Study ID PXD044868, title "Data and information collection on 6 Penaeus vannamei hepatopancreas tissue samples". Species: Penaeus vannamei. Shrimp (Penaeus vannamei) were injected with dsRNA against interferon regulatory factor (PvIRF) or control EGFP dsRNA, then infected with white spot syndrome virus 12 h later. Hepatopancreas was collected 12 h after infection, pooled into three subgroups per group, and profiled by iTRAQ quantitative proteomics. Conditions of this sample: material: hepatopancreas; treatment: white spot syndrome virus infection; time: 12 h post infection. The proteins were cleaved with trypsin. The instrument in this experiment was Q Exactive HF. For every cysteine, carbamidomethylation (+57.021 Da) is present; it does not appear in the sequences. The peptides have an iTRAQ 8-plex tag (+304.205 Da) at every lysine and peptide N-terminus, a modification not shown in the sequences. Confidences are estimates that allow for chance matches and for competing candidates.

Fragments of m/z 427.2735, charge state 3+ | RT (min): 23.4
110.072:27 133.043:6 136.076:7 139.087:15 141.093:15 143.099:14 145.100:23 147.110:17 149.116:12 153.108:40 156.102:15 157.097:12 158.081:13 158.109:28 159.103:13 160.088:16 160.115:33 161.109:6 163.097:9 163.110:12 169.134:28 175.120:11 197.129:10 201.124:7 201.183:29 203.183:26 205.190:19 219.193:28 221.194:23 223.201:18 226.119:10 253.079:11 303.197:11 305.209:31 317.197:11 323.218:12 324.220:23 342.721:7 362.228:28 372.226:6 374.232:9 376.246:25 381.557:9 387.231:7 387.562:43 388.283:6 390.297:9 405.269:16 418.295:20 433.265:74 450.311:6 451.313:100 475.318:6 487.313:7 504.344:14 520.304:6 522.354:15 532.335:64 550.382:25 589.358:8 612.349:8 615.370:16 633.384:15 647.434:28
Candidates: {"GAVTPVK": "very likely"}
Modified residues: only the fixed ones
Molecular formula: C44[13C]14H102N14[15N]2O15
Calculated monoisotopic mass: 1278.8121 Da
Precursor error: -10.5 ppm
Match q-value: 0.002
Measured neutral mass: 1278.799 Da
Order taken from the database: none
Explained peaks:
110.072 27 ?
133.043 6 ?
136.076 7 ?
139.087 15 ?
141.093 15 ?
143.099 14 ?
145.100 23 ?
147.110 17 ?
149.116 12 ?
153.108 40 ?
156.102 15 ?
157.097 12 ?
158.081 13 ?
158.109 28 ?
159.103 13 ?
160.088 16 ?
160.115 33 ?
161.109 6 ?
163.097 9 ?
163.110 12 ?
169.134 28 ?
175.120 11 ?
197.129 10 ?
201.124 7 ?
201.183 29 ?
203.183 26 ?
205.190 19 ?
219.193 28 ?
221.194 23 ?
223.201 18 ?
226.119 10 ?
253.079 11 ?
303.197 11 ?
305.209 31 whole tag
317.197 11 ?
323.218 12 ?
324.220 23 y3^2
342.721 7 ?
362.228 28 b1
372.226 6 ?
374.232 9 ?
376.246 25 ?
381.557 9 ?
387.231 7 ?
387.562 43 ?
388.283 6 ?
390.297 9 ?
405.269 16 a2
418.295 20 ?
433.265 74 b2
450.311 6 ?
451.313 100 y1
475.318 6 ?
487.313 7 ?
504.344 14 a3
520.304 6 ?
522.354 15 ?
532.335 64 b3
550.382 25 y2
589.358 8 ?
612.349 8 ?
615.370 16 b4-H2O
633.384 15 b4
647.434 28 y3